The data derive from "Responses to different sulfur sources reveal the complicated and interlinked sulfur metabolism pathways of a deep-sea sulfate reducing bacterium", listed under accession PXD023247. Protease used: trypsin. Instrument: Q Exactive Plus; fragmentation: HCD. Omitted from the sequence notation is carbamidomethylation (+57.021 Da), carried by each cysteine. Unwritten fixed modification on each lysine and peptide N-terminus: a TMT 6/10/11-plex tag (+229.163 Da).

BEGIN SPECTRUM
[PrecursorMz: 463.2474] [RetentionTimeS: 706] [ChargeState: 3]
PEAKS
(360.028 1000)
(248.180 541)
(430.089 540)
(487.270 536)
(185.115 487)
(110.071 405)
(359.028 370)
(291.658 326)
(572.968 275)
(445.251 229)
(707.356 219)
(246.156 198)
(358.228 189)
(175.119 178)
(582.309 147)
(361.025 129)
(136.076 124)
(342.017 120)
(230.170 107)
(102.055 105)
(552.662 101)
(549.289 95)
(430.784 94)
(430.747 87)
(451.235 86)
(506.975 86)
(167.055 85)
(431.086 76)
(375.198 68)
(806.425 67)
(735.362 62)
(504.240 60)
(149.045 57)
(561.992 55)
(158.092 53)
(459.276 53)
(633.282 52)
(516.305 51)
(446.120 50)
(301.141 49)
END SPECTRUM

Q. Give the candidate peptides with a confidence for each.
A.
* AADYGVHGNVR | secure, 99%

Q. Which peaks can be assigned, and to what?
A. 175.119 [y1+], 445.251 [y4+], 582.309 [y5+], 291.658 [y5++], 451.235 [y8++], 487.270 [b3+], 707.356 [b5+], 806.425 [b6+], 158.092 [y1-NH3+], 459.276 [a3+], 110.071 [immonium H], 136.076 [immonium Y], 230.170 [tag ion]

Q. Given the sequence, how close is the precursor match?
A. m/z (calc) = 463.2475; error = -0.2 ppm.